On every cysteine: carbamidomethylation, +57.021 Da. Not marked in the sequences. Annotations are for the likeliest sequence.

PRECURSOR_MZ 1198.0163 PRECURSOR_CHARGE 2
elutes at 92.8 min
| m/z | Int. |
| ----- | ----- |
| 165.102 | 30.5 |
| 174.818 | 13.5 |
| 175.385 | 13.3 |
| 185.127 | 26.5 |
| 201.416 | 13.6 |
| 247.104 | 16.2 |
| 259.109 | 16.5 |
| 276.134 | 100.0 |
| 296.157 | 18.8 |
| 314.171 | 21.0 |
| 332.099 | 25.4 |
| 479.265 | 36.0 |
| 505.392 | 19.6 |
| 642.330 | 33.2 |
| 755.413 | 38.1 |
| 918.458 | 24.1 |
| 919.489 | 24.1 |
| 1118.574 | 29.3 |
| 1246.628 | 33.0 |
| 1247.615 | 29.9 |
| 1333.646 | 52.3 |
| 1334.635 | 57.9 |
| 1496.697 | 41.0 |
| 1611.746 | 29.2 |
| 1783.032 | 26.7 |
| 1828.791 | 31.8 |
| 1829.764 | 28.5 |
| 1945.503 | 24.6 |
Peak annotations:
y1: 185.127
b2-NH3: 259.109
b2: 276.134
y3: 479.265
y4: 642.330
y5: 755.413
y6: 918.458
y8: 1118.574
y10: 1246.628
y11: 1333.646
y12: 1496.697
Proposed peptide: FQYECGNYSGAAEYLYFFR[+10.0083] [0.99]
Molecular formula: C106[13C]6H145N21[15N]4O32S
Precursor mass error: -4.6 ppm
Share of listed intensity explained: 50%
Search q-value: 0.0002
Species: Homo sapiens
Neutral mass: 2394.018 Da
Residues whose order the peaks leave open: F1-Q2, Y3-N7, G10-A11, A12-E13

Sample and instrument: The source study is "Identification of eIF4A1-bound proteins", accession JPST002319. The specimen is from Homo sapiens. Recorded for this sample: strain: HEK293; material: cells; extract: streptavidin pulldown; silac mix: light naive cells vs heavy SBP-tagged eIF4A1-expressing cells. Cleavage enzyme: trypsin. The mass spectrometer was Q Exactive.